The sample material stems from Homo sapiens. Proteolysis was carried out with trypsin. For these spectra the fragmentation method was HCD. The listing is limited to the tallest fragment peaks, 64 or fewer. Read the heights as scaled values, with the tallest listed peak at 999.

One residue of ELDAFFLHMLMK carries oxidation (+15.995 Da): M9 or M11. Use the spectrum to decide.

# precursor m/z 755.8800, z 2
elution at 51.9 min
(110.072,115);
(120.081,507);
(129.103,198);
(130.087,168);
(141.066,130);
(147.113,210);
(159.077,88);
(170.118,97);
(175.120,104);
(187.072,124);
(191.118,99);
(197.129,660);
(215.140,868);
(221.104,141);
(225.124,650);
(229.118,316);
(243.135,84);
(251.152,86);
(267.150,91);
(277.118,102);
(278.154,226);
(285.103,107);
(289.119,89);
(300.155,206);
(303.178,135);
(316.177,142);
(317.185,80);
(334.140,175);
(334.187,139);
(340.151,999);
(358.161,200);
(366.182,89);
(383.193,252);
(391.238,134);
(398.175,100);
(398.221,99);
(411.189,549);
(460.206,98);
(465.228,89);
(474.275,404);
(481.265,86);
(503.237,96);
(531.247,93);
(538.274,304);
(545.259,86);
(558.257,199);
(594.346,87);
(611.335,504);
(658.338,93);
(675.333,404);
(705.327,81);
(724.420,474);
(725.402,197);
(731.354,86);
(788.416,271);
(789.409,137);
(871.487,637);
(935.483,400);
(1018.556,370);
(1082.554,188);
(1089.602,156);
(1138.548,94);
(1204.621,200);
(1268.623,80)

Evidence: y2 at 278.154 and y3 at 391.238. Fits M9. Does not fit M11. So it is M9: ELDAFFLHM[Oxidation]LMK.

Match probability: 99%
Labelled peaks:
110.072,immonium H
120.081,immonium F
129.103,y1-H2O
130.087,y1-NH3
147.113,y1
159.077,internal DA-CO
187.072,internal DA
215.140,a2
225.124,b2-H2O
229.118,internal LD
243.135,b2
251.152,internal LH
278.154,y2
285.103,internal HM[Oxidation]
300.155,internal LDA
334.140,internal DAF
340.151,b3-H2O
358.161,b3
366.182,internal AFF
391.238,y3
398.221,internal FLH
411.189,b4-H2O
474.275,y4-CH4SO
538.274,y4
545.259,internal FLHM[Oxidation]
558.257,b5-H2O
611.335,y5-CH4SO
675.333,y5
705.327,b6-H2O
724.420,y6-CH4SO
788.416,y6
871.487,y7-CH4SO
935.483,y7
1018.556,y8-CH4SO
1082.554,y8
1204.621,y10-CH4SO
1268.623,y10